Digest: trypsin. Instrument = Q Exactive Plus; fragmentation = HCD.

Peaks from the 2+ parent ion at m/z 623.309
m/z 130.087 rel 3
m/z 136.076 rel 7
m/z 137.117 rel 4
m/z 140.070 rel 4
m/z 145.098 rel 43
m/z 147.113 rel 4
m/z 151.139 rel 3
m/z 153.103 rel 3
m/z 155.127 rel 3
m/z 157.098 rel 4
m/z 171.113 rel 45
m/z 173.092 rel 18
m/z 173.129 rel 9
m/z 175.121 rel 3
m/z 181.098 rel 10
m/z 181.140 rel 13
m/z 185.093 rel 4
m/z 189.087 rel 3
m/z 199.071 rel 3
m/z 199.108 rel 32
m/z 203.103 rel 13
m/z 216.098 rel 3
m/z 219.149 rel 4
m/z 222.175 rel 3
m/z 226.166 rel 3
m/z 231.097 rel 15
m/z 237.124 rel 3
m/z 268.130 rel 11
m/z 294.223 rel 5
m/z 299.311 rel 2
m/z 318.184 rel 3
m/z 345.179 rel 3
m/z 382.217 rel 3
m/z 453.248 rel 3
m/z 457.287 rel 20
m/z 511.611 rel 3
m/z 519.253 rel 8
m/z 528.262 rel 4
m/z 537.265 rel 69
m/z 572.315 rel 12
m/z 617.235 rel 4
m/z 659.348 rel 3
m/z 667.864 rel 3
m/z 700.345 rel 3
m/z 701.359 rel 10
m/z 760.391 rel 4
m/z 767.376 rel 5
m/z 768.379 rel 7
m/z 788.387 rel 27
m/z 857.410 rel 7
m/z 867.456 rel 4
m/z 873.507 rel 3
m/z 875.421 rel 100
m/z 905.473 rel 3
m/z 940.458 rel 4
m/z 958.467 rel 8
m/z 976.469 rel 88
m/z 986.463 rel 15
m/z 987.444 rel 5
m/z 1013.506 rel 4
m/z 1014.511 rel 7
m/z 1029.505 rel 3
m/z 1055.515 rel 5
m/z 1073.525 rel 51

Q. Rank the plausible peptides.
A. TAPTSSEDYLR(+6.02)
Assignment confidence: 0.99
Runners-up: none close

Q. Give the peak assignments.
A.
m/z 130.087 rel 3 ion n/a
m/z 136.076 rel 7 ion imm Y
m/z 137.117 rel 4 ion n/a
m/z 140.070 rel 4 ion n/a
m/z 145.098 rel 43 ion a2
m/z 147.113 rel 4 ion n/a
m/z 151.139 rel 3 ion n/a
m/z 153.103 rel 3 ion n/a
m/z 155.127 rel 3 ion n/a
m/z 157.098 rel 4 ion n/a
m/z 171.113 rel 45 ion internal PT-CO
m/z 173.092 rel 18 ion b2
m/z 173.129 rel 9 ion n/a
m/z 175.121 rel 3 ion n/a
m/z 181.098 rel 10 ion internal PT-H2O
m/z 181.140 rel 13 ion y1
m/z 185.093 rel 4 ion n/a
m/z 189.087 rel 3 ion internal TS
m/z 199.071 rel 3 ion n/a
m/z 199.108 rel 32 ion internal PT
m/z 203.103 rel 13 ion n/a
m/z 216.098 rel 3 ion n/a
m/z 219.149 rel 4 ion n/a
m/z 222.175 rel 3 ion n/a
m/z 226.166 rel 3 ion n/a
m/z 231.097 rel 15 ion n/a
m/z 237.124 rel 3 ion n/a
m/z 268.130 rel 11 ion n/a
m/z 294.223 rel 5 ion y2
m/z 299.311 rel 2 ion n/a
m/z 318.184 rel 3 ion n/a
m/z 345.179 rel 3 ion n/a
m/z 382.217 rel 3 ion n/a
m/z 453.248 rel 3 ion n/a
m/z 457.287 rel 20 ion y3
m/z 511.611 rel 3 ion n/a
m/z 519.253 rel 8 ion n/a
m/z 528.262 rel 4 ion y9-H2O^2
m/z 537.265 rel 69 ion y9^2
m/z 572.315 rel 12 ion y4
m/z 617.235 rel 4 ion n/a
m/z 659.348 rel 3 ion n/a
m/z 667.864 rel 3 ion n/a
m/z 700.345 rel 3 ion n/a
m/z 701.359 rel 10 ion y5
m/z 760.391 rel 4 ion n/a
m/z 767.376 rel 5 ion n/a
m/z 768.379 rel 7 ion n/a
m/z 788.387 rel 27 ion y6
m/z 857.410 rel 7 ion y7-H2O
m/z 867.456 rel 4 ion n/a
m/z 873.507 rel 3 ion n/a
m/z 875.421 rel 100 ion y7
m/z 905.473 rel 3 ion n/a
m/z 940.458 rel 4 ion n/a
m/z 958.467 rel 8 ion y8-H2O
m/z 976.469 rel 88 ion y8
m/z 986.463 rel 15 ion n/a
m/z 987.444 rel 5 ion n/a
m/z 1013.506 rel 4 ion n/a
m/z 1014.511 rel 7 ion n/a
m/z 1029.505 rel 3 ion n/a
m/z 1055.515 rel 5 ion y9-H2O
m/z 1073.525 rel 51 ion y9

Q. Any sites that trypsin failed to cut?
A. Missed cleavages: none.